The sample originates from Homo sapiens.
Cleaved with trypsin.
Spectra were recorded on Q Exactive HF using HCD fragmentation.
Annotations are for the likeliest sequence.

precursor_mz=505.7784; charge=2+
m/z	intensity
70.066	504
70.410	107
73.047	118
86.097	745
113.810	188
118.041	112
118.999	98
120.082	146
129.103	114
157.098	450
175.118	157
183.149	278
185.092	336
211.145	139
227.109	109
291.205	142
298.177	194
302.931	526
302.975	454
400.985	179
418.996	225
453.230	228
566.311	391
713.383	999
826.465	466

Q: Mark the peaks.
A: 175.12 = y1 +R, 453.23 = y3 +FM, 566.31 = y4 +I, 713.38 = y5 +F, 826.47 = y6 +L, 185.09 = b2 +SP, 298.18 = b3 +L, 157.10 = a2, 183.15 = int. PL-CO, 211.15 = int. PL, 70.07 = Imm-P, 86.10 = Imm-L/I, 120.08 = Imm-F

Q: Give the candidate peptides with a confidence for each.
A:
* SPLFIFMR, secure

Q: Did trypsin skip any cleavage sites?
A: No missed sites.